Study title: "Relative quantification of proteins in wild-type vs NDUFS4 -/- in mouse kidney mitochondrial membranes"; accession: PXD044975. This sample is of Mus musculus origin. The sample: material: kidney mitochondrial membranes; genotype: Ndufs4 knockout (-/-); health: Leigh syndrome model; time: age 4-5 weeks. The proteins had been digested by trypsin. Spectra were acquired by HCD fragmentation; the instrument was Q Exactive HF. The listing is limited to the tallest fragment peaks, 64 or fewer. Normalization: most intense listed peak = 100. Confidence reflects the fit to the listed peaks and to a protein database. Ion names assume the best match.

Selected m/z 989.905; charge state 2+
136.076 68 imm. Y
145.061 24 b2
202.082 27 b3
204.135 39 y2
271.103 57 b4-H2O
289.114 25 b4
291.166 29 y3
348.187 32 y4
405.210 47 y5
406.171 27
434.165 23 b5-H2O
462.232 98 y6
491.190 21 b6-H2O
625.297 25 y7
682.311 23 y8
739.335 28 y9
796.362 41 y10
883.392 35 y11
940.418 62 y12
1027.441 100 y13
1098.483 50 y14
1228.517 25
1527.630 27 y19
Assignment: SGGSYGGGEEASGSGGGYGGGSGK (prob. 0.99)
Calculated mass: 1977.7937 Da; Matched intensity: 94%; From protein: Keratin, type I cytoskeletal 9 (KRT9, P35527); Protein's organism: Homo sapiens; Order taken from the database: S1-G2, G6-E10, G23-K24